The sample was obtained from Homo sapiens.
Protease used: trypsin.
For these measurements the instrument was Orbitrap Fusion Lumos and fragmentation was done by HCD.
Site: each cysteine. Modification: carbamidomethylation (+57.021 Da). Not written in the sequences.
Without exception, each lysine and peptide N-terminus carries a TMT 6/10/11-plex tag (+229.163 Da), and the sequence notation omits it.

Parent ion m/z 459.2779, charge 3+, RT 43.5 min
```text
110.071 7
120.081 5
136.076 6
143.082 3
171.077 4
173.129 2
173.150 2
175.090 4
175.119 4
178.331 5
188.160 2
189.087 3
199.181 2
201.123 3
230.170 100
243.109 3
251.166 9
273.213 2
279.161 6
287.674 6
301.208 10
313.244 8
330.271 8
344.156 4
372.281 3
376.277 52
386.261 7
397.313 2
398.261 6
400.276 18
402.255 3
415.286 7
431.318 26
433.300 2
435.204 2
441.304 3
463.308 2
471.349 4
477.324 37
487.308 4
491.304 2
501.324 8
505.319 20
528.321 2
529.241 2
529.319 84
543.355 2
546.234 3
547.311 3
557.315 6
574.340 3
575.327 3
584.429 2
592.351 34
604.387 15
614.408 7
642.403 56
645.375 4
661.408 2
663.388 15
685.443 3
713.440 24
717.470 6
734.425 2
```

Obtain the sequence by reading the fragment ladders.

The precursor at m/z 459.2779, charge 3+, has a neutral mass of 1374.812 Da.

y ions, from the C-terminus, starting at water plus a proton (19.018):
y1 376.277: +357.259 = K(+229.16)
y2 477.324: +101.047 = T
y3 592.351: +115.027 = a gap consistent with D
y4 663.388: +71.037 = A
y5 734.425: +71.037 = A
From: last y ion; to: whole peptide (MH+); difference: 641.39 = an unread stretch

b ladder as read from the N-terminus, with a proton (1.007) as the base:
b1 301.208: +300.201 = A with the terminal +229.16
b2 400.276: +99.068 = V
b3 529.319: +129.043 = E
b4 642.403: +113.084 = L/I
b5 713.440: +71.037 = A

These steps get as far as AVELAA<gap 115.027>TK, leaving the gaps open. Each L may be isoleucine.

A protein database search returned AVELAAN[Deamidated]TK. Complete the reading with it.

N[Deamidated] weighs 115.027, for the gap of 115.027.
Its calculated mass is 1374.812 Da, and the precursor gives 1374.812.

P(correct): 99%
Peak identities: 376.277 = y1, 477.324 = y2, 592.351 = y3, 663.388 = y4, 734.425 = y5, 301.208 = b1, 400.276 = b2, 529.319 = b3, 642.403 = b4, 713.440 = b5, 574.340 = y3-H2O, 575.327 = y3-NH3, 287.674 = y3-H2O^2, 645.375 = y4-H2O, 273.213 = a1, 372.281 = a2, 501.324 = a3, 614.408 = a4, 685.443 = a5, 143.082 = AA internal, 230.170 = cleaved tag